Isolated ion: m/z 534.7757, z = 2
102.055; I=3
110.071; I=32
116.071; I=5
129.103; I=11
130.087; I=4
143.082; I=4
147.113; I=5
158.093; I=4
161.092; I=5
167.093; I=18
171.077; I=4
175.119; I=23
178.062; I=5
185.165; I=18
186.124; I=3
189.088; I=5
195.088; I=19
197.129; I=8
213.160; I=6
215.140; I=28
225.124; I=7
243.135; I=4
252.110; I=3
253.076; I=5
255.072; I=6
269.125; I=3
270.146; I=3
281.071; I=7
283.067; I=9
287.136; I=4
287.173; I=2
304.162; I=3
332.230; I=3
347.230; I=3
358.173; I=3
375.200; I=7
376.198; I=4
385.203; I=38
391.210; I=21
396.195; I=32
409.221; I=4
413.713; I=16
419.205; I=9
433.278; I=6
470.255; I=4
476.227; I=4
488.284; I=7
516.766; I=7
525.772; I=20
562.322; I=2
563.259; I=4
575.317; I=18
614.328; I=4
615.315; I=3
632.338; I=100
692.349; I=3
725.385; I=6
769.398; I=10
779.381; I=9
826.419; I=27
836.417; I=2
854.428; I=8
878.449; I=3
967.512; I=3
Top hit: ELGHGSLAER (confidence 99%)
Modifications: none
Explained intensity: 65%
Bonds covered: 9 of 9
Species: Fusobacterium nucleatum
Order not fixed by the main ion series: none
Fragment assignments:
a(1)	102.055
Imm-H	110.071
y(1)-NH3	158.093
internal-GH-CO	167.093
y(1)	175.119
internal-GH	195.088
a(2)	215.140
b(2)-H2O	225.124
b(2)	243.135
internal-GHG	252.110
y(2)-NH3	287.136
y(2)	304.162
y(3)-NH3	358.173
y(3)	375.200
y(7)-H2O++	376.198
y(7)++	385.203
y(8)++	413.713
b(4)-H2O	419.205
y(9)++	470.255
b(5)-H2O	476.227
y(4)	488.284
p-H2O++	525.772
b(6)-H2O	563.259
y(5)	575.317
y(6)-H2O	614.328
y(6)-NH3	615.315
y(6)	632.338
y(7)	769.398
y(8)	826.419

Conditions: Species sampled: Fusobacterium nucleatum subsp. nucleatum ATCC 23726. Sample details: strain: ATCC 23726; material: cells; genome: NZ_CP028109.1. Protein cleavage by trypsin. Mass spectrometer Orbitrap Fusion, fragmentation HCD.